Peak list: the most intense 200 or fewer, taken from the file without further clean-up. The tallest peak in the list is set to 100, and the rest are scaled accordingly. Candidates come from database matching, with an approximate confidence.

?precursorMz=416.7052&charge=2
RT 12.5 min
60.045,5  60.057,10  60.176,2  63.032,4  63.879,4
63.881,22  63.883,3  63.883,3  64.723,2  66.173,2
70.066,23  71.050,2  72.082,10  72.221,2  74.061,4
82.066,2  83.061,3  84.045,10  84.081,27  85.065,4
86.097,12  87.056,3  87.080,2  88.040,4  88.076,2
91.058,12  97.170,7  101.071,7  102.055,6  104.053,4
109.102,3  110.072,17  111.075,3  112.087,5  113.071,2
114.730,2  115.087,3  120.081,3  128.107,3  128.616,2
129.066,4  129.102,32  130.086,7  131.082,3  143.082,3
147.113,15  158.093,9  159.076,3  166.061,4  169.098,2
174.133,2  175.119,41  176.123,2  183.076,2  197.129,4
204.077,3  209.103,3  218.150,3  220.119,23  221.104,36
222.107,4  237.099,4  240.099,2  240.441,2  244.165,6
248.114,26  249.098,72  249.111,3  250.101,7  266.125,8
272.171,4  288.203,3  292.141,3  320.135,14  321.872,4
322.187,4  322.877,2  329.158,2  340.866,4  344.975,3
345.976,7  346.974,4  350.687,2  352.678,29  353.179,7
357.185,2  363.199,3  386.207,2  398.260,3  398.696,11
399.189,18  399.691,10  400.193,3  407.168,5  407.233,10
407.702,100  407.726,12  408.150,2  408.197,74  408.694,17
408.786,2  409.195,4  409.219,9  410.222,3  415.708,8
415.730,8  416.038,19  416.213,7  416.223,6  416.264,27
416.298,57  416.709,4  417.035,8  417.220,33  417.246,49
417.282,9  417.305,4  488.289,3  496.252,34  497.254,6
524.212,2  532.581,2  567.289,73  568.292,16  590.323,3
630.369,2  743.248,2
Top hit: QHASSFR [0.99]
Calculated monoisotopic mass: 831.3987 Da
Explained intensity: 46%
Protein's organism: Drosophila melanogaster
Measured neutral mass: 831.396 Da
Stretches of unproven order: none
Peaks accounted for: 407.702 (precursor-H2O 2+); 408.197 (precursor-NH3 2+); 567.289 (y5); 249.098 (b2-NH3); 175.119 (y1); 496.252 (y4); 352.678 (y6 2+); 248.114 (b2-H2O); 110.072 (H immonium); 408.694 (precursor-NH3 2+ isotope); 568.292 (y5 isotope); 320.135 (b3-NH3); 84.045 (Q-NH3 immonium); 158.093 (y1-NH3); 409.219 (y3); 266.125 (b2); 250.101 (b2-NH3 isotope); 101.071 (a1); 353.179 (y6 2+ isotope); 497.254 (y4 isotope); 112.087 (R-NH3 immonium); 60.045 (S immonium); 407.168 (b4-NH3); 416.709 (precursor 2+); 409.195 (precursor-NH3 2+ 2nd isotope); 322.187 (y2); 120.081 (F immonium); 209.103 (int. HA); 131.082 (int. AS-CO); 159.076 (int. AS); 410.222 (y3 isotope); 111.075 (H immonium isotope); 176.123 (y1 isotope)

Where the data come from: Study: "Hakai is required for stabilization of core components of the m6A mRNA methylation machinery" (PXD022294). The sample material stems from Drosophila melanogaster. Experimental condition: strain: S2R+; material: cells; genotype: control knockdown (lacZ dsRNA). Proteins were subjected to digestion with trypsin. How were the spectra acquired? On Q Exactive Plus, using HCD.